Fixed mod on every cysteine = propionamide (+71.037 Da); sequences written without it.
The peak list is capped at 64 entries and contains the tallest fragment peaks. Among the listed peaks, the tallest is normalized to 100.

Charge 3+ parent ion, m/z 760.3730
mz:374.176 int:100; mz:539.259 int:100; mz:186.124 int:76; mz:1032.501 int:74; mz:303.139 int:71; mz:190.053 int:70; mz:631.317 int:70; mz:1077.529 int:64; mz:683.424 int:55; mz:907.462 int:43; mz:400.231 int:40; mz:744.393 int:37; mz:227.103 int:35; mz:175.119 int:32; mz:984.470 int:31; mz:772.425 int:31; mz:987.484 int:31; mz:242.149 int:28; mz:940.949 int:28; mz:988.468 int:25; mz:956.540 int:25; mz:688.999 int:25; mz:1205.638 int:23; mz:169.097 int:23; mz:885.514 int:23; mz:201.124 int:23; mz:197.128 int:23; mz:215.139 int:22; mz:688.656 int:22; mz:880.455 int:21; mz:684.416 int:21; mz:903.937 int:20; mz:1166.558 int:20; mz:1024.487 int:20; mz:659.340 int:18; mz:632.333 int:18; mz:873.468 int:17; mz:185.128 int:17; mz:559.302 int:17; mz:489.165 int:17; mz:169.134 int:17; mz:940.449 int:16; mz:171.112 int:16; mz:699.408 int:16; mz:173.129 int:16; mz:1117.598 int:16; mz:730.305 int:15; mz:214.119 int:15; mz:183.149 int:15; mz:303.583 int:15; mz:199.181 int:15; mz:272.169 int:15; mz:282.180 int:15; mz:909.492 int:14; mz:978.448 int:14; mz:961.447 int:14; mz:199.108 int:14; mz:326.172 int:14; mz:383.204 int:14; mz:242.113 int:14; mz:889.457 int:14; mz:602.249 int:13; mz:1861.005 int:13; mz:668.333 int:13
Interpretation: (ac)-M(ox)LAVPEM(ox)DLQGLYIGSSPQR (near certain)
Mods: acetylation on the N-terminus, oxidation on M1 and oxidation on M7 | Formula: C98H159N25O33S2 | Intensity explained: 33% | Cleavages seen: 10 of 19 | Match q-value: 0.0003 | Residues whose order the peaks leave open: P5-L9, Q10-L12, G15-S17, P18-Q19
Annotated peaks:
- 175.119: y1
- 400.231: y3
- 631.317: y6
- 744.393: y7
- 907.462: y8
- 1205.638: y11
- 903.937: y16^2+
- 190.053: b1
- 303.139: b2
- 374.176: b3
- 383.204: y3-NH3
- 889.457: y8-H2O
- 326.172: internal VPE
- 489.165: internal PEM(ox)D
- 602.249: internal PEM(ox)DL
- 730.305: internal PEM(ox)DLQ

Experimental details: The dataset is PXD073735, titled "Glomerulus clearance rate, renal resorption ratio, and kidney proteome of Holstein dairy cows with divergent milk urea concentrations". organism=Bos taurus. Conditions of this sample: strain: German Holstein; material: kidney cortex and medulla; medium: total mixed ration, 15% crude protein. Digest: trypsin. The peptides were measured on Q Exactive HF.